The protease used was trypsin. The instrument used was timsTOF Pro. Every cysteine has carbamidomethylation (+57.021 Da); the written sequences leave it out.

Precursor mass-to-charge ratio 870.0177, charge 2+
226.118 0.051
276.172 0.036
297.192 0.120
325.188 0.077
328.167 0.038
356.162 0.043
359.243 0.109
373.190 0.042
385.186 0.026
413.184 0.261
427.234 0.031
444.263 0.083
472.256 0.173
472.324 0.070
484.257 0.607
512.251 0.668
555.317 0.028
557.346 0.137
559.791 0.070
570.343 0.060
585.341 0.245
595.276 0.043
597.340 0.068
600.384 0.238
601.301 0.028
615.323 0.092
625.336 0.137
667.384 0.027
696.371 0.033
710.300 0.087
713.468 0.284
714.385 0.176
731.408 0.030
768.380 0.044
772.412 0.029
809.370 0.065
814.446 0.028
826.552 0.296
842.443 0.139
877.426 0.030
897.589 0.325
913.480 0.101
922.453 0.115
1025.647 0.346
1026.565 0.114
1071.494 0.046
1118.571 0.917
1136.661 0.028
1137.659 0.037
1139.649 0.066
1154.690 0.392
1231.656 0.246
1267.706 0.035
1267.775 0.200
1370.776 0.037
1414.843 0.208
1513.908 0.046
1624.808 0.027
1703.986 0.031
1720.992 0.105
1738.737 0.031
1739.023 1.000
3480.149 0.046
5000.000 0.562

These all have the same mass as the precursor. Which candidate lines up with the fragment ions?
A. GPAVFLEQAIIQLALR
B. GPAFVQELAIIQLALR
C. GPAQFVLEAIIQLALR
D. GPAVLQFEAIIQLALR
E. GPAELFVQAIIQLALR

Option A: GPAVFLEQAIIQLALR. Count of matched b and y ions: 21 for A, 16 for B, 13 for C, 15 for D and 16 for E.

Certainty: 95%
Peak labels:
b3 226.12
a4 297.19
b4 325.19
y3 359.24
a5 444.26
b5 472.26
y4 472.32
a6 557.35
b6 585.34
y5 600.38
b7-H2O 696.37
y6 713.47
b7 714.39
a8 814.45
y7 826.55
b8 842.44
y8 897.59
b9 913.48
y9 1025.65
b10 1026.57
y10-NH3 1137.66
b11 1139.65
y10 1154.69
b12 1267.71
y11 1267.78
y12 1414.84
y13 1513.91
precursor 1739.02